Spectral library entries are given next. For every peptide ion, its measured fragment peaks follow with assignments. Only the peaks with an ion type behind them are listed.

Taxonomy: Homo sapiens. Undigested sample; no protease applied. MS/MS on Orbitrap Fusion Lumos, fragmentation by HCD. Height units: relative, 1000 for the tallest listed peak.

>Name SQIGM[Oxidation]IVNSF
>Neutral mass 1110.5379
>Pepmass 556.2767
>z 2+
Peak	mz	intensity	assignment
1	120.081	570	immonium F
2	166.086	727	y1
3	174.087	141	int. NS-CO
4	184.073	917	int. NS-H2O
5	188.103	99	a2
6	198.088	78	b2-H2O
7	202.082	282	int. NS
8	205.064	128	int. GM[Oxidation]
9	213.160	80	int. IV
10	214.118	96	int. VN
11	216.098	1000	b2
12	235.108	184	y2-H2O
13	253.118	673	y2
14	318.148	381	int. IGM[Oxidation]
15	329.182	250	b3
16	349.151	228	y3-H2O
17	350.134	177	y3-NH3
18	367.161	140	y3
19	417.217	208	int. GM[Oxidation]IV
20	431.232	119	int. IGM[Oxidation]I
21	449.202	85	y4-NH3
22	515.228	140	b5-H2O
23	533.239	303	b5
24	628.311	119	b6-H2O
25	646.323	303	b6
26	681.398	92	b7-CH4SO
27	745.395	117	b7
28	878.452	187	y8-H2O
END
Posterior probability: 99%

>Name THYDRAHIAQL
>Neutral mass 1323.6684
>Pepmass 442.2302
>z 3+
Peak	mz	intensity	assignment
1	110.071	290	immonium H
2	132.102	534	y1
3	211.119	117	a2
4	239.114	907	b2
5	242.150	278	y2-H2O
6	243.134	395	y2-NH3
7	314.171	165	y3-NH3
8	402.177	89	b3
9	432.199	193	b7-H2O++
10	497.746	769	b8++
11	533.265	773	b9++
12	597.294	124	b10++
13	744.343	265	b6
14	853.406	110	a7
15	881.402	1000	b7
16	1065.519	100	b9
END
Posterior probability: 99%